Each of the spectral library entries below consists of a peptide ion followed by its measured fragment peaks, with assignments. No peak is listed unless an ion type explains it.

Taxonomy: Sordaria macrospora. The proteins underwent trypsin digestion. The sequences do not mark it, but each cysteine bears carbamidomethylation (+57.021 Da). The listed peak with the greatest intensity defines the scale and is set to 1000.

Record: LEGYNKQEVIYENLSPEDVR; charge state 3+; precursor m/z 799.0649
> 175.12 (101) [y1]
> 201.12 (37) [internal-LS]
> 215.14 (183) [a2]
> 243.13 (156) [b2]
> 244.09 (31) [internal-EN]
> 249.16 (36) [internal-IY-28]
> 265.12 (50) [internal-YE-28]
> 274.19 (749) [y2]
> 277.16 (51) [internal-IY]
> 293.11 (113) [internal-YE]
> 298.18 (31) [internal-LSP]
> 300.16 (47) [b3]
> 308.16 (24) [y5(2+)]
> 357.18 (35) [internal-QEV]
> 389.21 (66) [y3]
> 407.16 (118) [internal-YEN]
> 520.24 (66) [internal-IYEN]
> 598.27 (30) [y5-17]
> 615.31 (774) [y5]
> 702.34 (1000) [y6]
> 705.36 (37) [b6]
> 815.43 (265) [y7]
> 833.42 (61) [b7]
> 912.45 (72) [y8-17]
> 929.46 (451) [y8]
> 945.43 (33) [b8-17]
> 962.46 (220) [b8]
> 1041.49 (102) [y9-17]
> 1044.51 (47) [b9-17]
> 1058.51 (290) [y9]
> 1061.53 (511) [b9]
> 1157.60 (36) [b10-17]
> 1174.61 (194) [b10]
> 1175.60 (209) [b10 isotope]
> 1204.55 (40) [y10-17]
> 1221.57 (262) [y10]
> 1317.64 (24) [y11-17]
Probability correct: 0.99

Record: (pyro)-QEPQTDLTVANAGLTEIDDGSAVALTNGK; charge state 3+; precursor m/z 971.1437
> 204.13 (109) [y2]
> 226.12 (403) [internal-PQ]
> 231.10 (81) [internal-TE]
> 301.15 (76) [y3-17]
> 309.15 (100) [internal-PQT-18]
> 318.18 (249) [y3]
> 327.17 (137) [internal-PQT]
> 402.20 (68) [y4-17]
> 419.22 (536) [y4]
> 442.19 (609) [internal-PQTD]
> 466.19 (208) [b4]
> 532.31 (338) [y5]
> 549.23 (71) [b5-18]
> 555.28 (92) [internal-PQTDL]
> 567.24 (184) [b5]
> 585.33 (37) [y6-18]
> 603.35 (690) [y6]
> 656.32 (87) [internal-PQTDLT]
> 664.25 (230) [b6-18]
> 682.26 (541) [b6]
> 702.41 (349) [y7]
> 773.46 (173) [y8]
> 795.36 (156) [b7]
> 860.48 (67) [y9]
> 878.39 (487) [b8-18]
> 896.40 (202) [b8]
> 900.49 (36) [y10-17]
> 917.50 (436) [y10]
> 977.46 (433) [b9-18]
> 1032.53 (352) [y11]
> 1129.54 (99) [y12-18]
> 1147.56 (1000) [y12]
> 1251.59 (157) [b12]
> 1260.64 (320) [y13]
> 1372.66 (53) [y14-17]
> 1389.67 (284) [y14]
> 1473.72 (41) [y15-17]
> 1490.74 (325) [y15]
> 1660.82 (39) [y17]
Probability correct: 0.99

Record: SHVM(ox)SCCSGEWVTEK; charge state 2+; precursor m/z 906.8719
> 129.10 (88) [y1-18]
> 130.09 (52) [y1-17]
> 147.11 (147) [y1]
> 159.09 (160) [imm. W]
> 197.10 (77) [a2]
> 207.09 (42) [b2-18]
> 225.10 (1000) [b2]
> 231.10 (18) [internal-TE]
> 247.11 (16) [internal-VM(ox)]
> 258.14 (78) [y2-18]
> 276.15 (90) [y2]
> 296.17 (33) [a3]
> 306.15 (59) [b3-18]
> 324.17 (495) [b3]
> 359.19 (15) [y3-18]
> 377.20 (417) [y3]
> 407.20 (40) [b4-64]
> 471.20 (130) [b4]
> 476.27 (124) [y4]
> 662.35 (179) [y5]
> 718.27 (23) [b6]
> 848.42 (71) [y7]
> 863.34 (50) [y14(2+)]
> 874.87 (161) [prec-64(2+)]
> 878.30 (35) [b7]
> 935.44 (79) [y8]
> 965.33 (34) [b8]
> 1087.38 (86) [b10-64]
> 1095.48 (109) [y9]
> 1151.40 (286) [b10]
> 1255.51 (163) [y10]
> 1309.47 (16) [a11]
> 1324.53 (27) [y11-18]
> 1337.47 (150) [b11]
> 1342.54 (306) [y11]
> 1425.57 (351) [y12-64]
> 1436.54 (122) [b12]
> 1489.58 (246) [y12]
> 1519.57 (19) [b13-18]
> 1524.64 (219) [y13-64]
> 1588.65 (244) [y13]
Probability correct: 0.99